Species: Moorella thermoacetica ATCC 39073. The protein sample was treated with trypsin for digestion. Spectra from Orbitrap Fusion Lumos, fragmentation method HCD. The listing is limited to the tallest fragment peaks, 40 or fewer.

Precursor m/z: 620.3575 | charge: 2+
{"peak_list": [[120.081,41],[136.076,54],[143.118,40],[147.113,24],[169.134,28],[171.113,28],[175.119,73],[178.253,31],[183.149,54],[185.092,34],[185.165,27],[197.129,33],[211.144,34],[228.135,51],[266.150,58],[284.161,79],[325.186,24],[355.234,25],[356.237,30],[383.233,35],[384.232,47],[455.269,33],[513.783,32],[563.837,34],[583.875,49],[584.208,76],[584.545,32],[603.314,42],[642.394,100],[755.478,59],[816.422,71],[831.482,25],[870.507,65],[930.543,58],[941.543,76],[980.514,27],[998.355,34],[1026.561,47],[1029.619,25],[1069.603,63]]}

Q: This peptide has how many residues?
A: Number of residues: 13.

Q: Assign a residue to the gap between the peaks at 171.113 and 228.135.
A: A difference of 57.022 is observed; it matches glycine (G), residue mass 57.021.

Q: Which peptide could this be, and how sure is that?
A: GLGAADLGLVTPR (very high)

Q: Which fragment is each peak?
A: a2 143.118 | b2 171.113 | y1 175.119 | b3 228.135 | y6 642.394 | y7 755.478 | y8 870.507 | y9 941.543 | y11 1069.603